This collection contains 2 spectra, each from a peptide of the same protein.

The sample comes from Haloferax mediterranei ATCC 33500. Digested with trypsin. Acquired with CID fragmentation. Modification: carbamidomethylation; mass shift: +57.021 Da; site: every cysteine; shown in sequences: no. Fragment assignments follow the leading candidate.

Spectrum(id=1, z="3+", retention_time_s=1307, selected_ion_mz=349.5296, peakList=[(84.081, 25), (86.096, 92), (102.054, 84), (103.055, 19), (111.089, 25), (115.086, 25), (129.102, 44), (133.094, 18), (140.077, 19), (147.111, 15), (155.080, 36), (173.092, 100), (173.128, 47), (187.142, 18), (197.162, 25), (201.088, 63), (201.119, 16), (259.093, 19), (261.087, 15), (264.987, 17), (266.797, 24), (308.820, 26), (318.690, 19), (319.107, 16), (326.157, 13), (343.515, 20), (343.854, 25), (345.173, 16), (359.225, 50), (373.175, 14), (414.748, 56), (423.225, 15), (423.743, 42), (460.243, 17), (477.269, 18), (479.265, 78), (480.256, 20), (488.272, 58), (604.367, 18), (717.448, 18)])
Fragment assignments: 147.111 -> y1 | 604.367 -> y5 | 717.448 -> y6 | 359.225 -> y6^2 | 423.743 -> y7^2 | 488.272 -> y8^2 | 201.088 -> b2 | 129.102 -> y1-H2O | 414.748 -> y7-H2O^2 | 479.265 -> y8-H2O^2 | 173.092 -> a2 | 343.854 -> precursor-NH3^3 | 259.093 -> int. EE | 345.173 -> int. KES | 84.081 -> K-NH3 immonium | 86.096 -> L/I immonium | 102.054 -> E immonium
Call: AEEIKESLK
Chance of being right: 99%

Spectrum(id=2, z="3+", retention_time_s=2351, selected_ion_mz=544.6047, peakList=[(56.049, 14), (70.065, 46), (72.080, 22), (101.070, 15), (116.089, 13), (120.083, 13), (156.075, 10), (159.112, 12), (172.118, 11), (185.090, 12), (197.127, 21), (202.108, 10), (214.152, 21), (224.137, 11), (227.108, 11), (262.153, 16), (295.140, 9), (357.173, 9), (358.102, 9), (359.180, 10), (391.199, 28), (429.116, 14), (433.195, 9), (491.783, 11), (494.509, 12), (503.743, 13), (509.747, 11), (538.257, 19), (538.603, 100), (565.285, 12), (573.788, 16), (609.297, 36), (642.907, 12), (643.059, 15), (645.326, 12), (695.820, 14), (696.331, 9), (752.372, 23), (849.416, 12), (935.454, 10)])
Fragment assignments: 262.153 -> y2 | 391.199 -> y3 | 538.257 -> y4 | 609.297 -> y5 | 509.747 -> y10^2 | 573.788 -> y11^2 | 695.820 -> y13^2 | 752.372 -> y14^2 | 357.173 -> b3 | 565.285 -> y11-NH3^2 | 224.137 -> b2-H2O | 935.454 -> b9-NH3 | 503.743 -> b10-NH3^2 | 101.070 -> a1 | 214.152 -> a2 | 538.603 -> precursor-H2O^3 | 70.065 -> P immonium | 120.083 -> F immonium
Call: QLDEKPPGSAAFESR
Chance of being right: 99%

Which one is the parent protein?
Ferritin-like protein (HFX_0218, I3R149).

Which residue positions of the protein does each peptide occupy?
AEEIKESLK (35-43), QLDEKPPGSAAFESR (62-76).

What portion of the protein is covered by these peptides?
The peptides cover 24 of the 150 residues, i.e. 16%.